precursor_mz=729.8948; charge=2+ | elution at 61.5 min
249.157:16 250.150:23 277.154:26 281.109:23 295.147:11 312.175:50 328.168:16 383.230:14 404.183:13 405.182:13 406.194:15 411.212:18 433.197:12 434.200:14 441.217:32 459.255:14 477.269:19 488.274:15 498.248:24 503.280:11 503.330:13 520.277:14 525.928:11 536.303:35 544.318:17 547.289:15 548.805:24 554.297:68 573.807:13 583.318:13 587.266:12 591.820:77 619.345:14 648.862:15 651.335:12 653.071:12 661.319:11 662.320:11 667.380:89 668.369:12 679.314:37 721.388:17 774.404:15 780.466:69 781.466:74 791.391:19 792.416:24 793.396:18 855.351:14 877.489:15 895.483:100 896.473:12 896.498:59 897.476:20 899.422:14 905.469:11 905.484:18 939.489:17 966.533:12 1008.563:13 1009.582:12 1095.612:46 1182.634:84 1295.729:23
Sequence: YLSSLDLLLEHR (confidence 0.99)
Molecular formula: C66H107N17O20 | Explained intensity: 56% | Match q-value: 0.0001 | Observed mass: 1457.775 Da | Specificity: one end was not made by the enzyme
Peaks accounted for:
249.157	a2
277.154	b2
295.147	y2-NH3
312.175	y2
433.197	b4-H2O
441.217	y3
536.303	y4-H2O
554.297	y4
583.318	y10-NH3++
591.820	y10++
661.319	b6-H2O
667.380	y5
679.314	b6
721.388	parent-NH3++
774.404	b7-H2O
780.466	y6
792.416	b7
877.489	y7-H2O
895.483	y7
905.484	b8
1008.563	y8
1095.612	y9
1182.634	y10
1295.729	y11

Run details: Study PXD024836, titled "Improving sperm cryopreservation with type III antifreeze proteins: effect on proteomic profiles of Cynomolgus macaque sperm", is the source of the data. Recorded for this sample: organism: Macaca fascicularis; material: sperm. Protease used: trypsin. MS used: timsTOF Pro.